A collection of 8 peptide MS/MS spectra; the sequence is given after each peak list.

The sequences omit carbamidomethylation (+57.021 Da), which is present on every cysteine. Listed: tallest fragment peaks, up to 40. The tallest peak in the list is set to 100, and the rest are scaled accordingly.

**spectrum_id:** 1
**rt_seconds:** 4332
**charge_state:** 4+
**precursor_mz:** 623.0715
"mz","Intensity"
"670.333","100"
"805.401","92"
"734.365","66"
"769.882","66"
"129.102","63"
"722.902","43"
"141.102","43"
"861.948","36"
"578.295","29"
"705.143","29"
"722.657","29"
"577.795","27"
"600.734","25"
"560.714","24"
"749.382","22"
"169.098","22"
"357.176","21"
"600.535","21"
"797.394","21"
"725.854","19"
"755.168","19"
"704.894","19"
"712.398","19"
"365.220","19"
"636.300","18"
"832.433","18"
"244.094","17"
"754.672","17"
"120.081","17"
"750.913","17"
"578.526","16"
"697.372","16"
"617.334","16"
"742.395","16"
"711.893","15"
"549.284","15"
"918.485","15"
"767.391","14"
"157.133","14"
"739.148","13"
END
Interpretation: EPALNELLAAQGQGSGRGPHARPY (confidence 90%)
Elemental formula: C107H169N35O34 | Residues whose order the peaks leave open: E1-E6, G12-Q13, S15-Y24
Explained peaks: 549.284 y10++, 577.795 y11++, 670.333 y13++, 734.365 y14++, 769.882 y15++, 805.401 y16++, 861.948 y17++, 918.485 y18++, 767.391 b7, 725.854 y14-NH3++, 636.300 b6-H2O, 749.382 b7-H2O, 141.102 int. PA-CO, 169.098 int. PA, 244.094 int. NE, 357.176 int. LNE, 578.295 y11++ iso1

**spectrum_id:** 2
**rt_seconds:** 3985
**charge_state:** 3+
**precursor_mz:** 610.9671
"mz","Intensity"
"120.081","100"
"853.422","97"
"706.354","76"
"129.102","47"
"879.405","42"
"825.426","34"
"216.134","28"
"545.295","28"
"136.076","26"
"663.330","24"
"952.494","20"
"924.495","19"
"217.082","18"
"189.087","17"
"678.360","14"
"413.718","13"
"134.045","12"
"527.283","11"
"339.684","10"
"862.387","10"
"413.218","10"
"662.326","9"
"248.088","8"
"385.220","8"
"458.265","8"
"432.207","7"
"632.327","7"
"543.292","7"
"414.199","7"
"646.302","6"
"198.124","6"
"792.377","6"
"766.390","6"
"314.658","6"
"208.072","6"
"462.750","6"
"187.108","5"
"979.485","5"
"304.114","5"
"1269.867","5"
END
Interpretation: DLRGTYFVSESKISND (confidence 99%)
Elemental formula: C79H123N21O29 | Residues whose order the peaks leave open: D1-R3, G4-T5, S11-S14
Explained peaks: 134.045 y1, 248.088 y2, 663.330 y6, 792.377 y7, 879.405 y8, 385.220 b3, 543.292 b5, 706.354 b6, 853.422 b7, 952.494 b8, 646.302 y6-NH3, 862.387 y8-NH3, 678.360 a6, 825.426 a7, 924.495 a8, 187.108 int. VS, 189.087 int. SE-CO, 198.124 int. SK-H2O, 216.134 int. SK, 217.082 int. SE, 304.114 int. SES, 432.207 int. SESK, 458.265 int. ESKI, 120.081 Imm-F, 136.076 Imm-Y

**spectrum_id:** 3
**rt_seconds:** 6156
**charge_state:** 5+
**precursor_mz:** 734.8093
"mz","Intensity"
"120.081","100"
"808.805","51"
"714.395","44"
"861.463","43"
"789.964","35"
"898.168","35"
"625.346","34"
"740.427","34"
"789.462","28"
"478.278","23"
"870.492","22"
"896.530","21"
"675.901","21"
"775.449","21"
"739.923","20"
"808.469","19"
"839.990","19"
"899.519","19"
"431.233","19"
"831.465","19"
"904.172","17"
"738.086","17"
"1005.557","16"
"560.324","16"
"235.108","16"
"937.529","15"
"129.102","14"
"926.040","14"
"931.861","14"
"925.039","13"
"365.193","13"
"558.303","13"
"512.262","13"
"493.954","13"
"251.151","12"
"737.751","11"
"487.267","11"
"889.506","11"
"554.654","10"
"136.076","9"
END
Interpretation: APRKNKVAKEEVQVTLGPQHLVGETVFGVAHIFA (confidence 90%)
Elemental formula: C167H269N47O46 | Residues whose order the peaks leave open: A1-V12, P18-H20, G23-E24, G28-V29, H31-A34
Explained peaks: 487.267 y4, 558.303 y5, 714.395 y7, 861.463 y8, 431.233 y8++, 675.901 b12++, 739.923 b13++, 789.462 b14++, 839.990 b15++, 560.324 b15+++, 896.530 b16++, 925.039 b17++, 737.751 b20+++, 775.449 b21+++, 808.469 b22+++, 870.492 b24+++, 904.172 b25+++, 831.465 b15-NH3++, 251.151 int. HL, 365.193 int. GVAH, 478.278 int. QHLV, 120.081 Imm-F, 738.086 b20+++ iso1, 740.427 b13++ iso1, 789.964 b14++ iso1, 808.805 b22+++ iso1

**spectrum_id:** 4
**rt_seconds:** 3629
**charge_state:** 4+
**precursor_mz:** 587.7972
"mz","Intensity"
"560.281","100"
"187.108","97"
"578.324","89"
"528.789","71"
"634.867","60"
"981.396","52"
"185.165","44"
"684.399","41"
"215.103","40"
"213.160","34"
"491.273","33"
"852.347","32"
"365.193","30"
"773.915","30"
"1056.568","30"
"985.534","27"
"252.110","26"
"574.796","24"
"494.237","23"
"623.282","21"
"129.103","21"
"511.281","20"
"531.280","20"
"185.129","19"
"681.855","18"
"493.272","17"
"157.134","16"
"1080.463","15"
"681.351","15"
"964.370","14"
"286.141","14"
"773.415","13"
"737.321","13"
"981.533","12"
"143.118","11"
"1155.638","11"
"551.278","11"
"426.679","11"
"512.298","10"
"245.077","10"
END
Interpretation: NHIEENDEVLVAGFGRKGHAVG (confidence 99%)
Elemental formula: C101H158N32O33 | Residues whose order the peaks leave open: N1-H2, G13-G22
Explained peaks: 985.534 y10, 493.272 y10++, 1056.568 y11, 528.789 y11++, 1155.638 y12, 578.324 y12++, 634.867 y13++, 684.399 y14++, 252.110 b2, 365.193 b3, 494.237 b4, 623.282 b5, 737.321 b6, 852.347 b7, 426.679 b7++, 981.396 b8, 1080.463 b9, 964.370 b8-NH3, 185.165 int. VL-CO, 213.160 int. VL, 245.077 int. DE

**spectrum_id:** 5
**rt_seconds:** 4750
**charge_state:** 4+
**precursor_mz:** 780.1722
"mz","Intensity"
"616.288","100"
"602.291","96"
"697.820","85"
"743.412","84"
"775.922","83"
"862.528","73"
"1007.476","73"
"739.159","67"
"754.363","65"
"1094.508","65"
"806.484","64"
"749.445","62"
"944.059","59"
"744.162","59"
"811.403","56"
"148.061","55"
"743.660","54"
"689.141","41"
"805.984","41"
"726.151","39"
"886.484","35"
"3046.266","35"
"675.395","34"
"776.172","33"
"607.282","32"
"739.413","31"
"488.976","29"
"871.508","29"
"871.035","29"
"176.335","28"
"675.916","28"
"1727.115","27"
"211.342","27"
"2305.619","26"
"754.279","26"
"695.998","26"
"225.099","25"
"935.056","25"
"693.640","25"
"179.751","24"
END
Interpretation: PFRQWYESHYLLPLGRKKGAKLTEAE (confidence 90%)
Elemental formula: C145H221N39O38 | Residues whose order the peaks leave open: P1-E7, P13-A25
Explained peaks: 148.061 y1, 749.445 y14++, 805.984 y15++, 862.528 y16++, 944.059 y17++, 675.395 y18+++, 1007.476 b7, 1094.508 b8, 616.288 b9++, 697.820 b10++, 754.363 b11++, 935.056 y17-H2O++, 607.282 b9-H2O++, 775.922 precursor-NH3++++, 225.099 int. SH, 776.172 precursor-NH3++++ iso1, 806.484 y15++ iso1

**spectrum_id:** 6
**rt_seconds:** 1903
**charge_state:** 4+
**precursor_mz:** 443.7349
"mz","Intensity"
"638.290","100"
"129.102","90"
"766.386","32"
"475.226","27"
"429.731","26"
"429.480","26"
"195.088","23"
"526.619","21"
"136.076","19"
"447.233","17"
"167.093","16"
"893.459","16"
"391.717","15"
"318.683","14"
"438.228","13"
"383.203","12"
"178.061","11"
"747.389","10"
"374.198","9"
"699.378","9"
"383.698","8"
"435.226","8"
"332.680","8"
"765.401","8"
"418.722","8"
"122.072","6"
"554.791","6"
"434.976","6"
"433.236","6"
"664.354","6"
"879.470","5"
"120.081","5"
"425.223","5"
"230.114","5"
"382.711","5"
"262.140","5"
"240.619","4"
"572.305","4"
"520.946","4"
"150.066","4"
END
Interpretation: GHERAITQIKYNREG (confidence 99%)
Elemental formula: C75H122N26O24 | Residues whose order the peaks leave open: E3-R4, A5-I6, N12-G15
Explained peaks: 475.226 y4, 638.290 y5, 766.386 y6, 383.698 y6++, 879.470 y7, 554.791 y9++, 526.619 y13+++, 572.305 y14+++, 429.480 y14++++, 195.088 b2, 240.619 b4++, 664.354 b6, 332.680 b6++, 765.401 b7, 383.203 b7++, 893.459 b8, 447.233 b8++, 433.236 b11+++, 747.389 b7-H2O, 374.198 b7-H2O++, 438.228 b8-H2O++, 167.093 a2, 230.114 int. TQ, 136.076 Imm-Y, 429.731 y14++++ iso1

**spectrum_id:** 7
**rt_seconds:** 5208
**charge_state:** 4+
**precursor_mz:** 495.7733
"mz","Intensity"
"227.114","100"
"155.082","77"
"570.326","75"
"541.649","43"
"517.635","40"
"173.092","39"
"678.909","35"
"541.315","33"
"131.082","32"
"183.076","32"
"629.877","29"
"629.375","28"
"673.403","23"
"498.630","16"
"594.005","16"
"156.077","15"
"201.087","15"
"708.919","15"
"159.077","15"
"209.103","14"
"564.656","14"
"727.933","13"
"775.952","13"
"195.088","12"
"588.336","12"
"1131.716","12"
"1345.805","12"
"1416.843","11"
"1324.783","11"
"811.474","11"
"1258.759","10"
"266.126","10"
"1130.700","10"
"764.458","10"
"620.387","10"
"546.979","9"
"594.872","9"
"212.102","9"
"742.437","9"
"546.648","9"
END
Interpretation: EAASAGHVDIVRLLIAHHA (confidence 90%)
Elemental formula: C87H142N28O25 | Residues whose order the peaks leave open: E1-A2, D9-H17, H18-A19
Explained peaks: 227.114 y2, 629.375 y11++, 678.909 y12++, 498.630 y13+++, 775.952 y14++, 517.635 y14+++, 811.474 y15++, 541.315 y15+++, 570.326 y16+++, 594.005 y17+++, 201.087 b2, 209.103 y2-H2O, 183.076 b2-H2O, 173.092 a2, 131.082 int. AS-CO, 159.077 int. AS, 195.088 int. GH, 266.126 int. AGH, 541.649 y15+++ iso1, 629.877 y11++ iso1

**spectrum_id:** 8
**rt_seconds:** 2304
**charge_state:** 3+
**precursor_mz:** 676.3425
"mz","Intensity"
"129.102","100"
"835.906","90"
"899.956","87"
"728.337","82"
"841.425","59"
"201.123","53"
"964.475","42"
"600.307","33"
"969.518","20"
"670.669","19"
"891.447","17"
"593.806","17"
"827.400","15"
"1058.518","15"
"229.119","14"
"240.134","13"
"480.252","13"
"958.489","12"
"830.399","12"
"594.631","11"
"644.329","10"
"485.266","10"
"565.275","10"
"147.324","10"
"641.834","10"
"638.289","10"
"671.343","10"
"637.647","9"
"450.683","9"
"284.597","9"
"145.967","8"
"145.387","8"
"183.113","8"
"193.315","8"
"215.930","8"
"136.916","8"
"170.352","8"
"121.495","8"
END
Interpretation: VEKGMRDNQKIYFRGEG (confidence 90%)
Elemental formula: C87H139N27O27S | Residues whose order the peaks leave open: G4-Q9, F13-G17
Explained peaks: 565.275 y5, 728.337 y6, 841.425 y7, 969.518 y8, 485.266 y8++, 835.906 y14++, 899.956 y15++, 600.307 y15+++, 964.475 y16++, 229.119 b2, 1058.518 b9, 593.806 b10++, 827.400 y14-NH3++, 891.447 y15-NH3++, 641.834 b11-NH3++, 201.123 a2, 670.669 precursor-NH3+++

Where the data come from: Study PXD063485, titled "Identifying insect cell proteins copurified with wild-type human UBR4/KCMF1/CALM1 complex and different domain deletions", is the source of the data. The sample is from Trichoplusia ni. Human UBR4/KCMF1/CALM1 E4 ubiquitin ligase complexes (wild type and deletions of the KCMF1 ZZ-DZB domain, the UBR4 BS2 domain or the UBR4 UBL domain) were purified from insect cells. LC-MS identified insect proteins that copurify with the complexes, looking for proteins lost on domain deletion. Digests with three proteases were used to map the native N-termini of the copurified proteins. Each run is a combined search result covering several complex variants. Recorded for this sample: strain: High Five cells; material: purified recombinant human UBR4/KCMF1/CALM1 complex with copurified insect proteins; extract: HisTrap affinity and size-exclusion purification. The protein sample was treated with Asp-N for digestion. Instrument used: Orbitrap Exploris 480. Fragmentation used: HCD.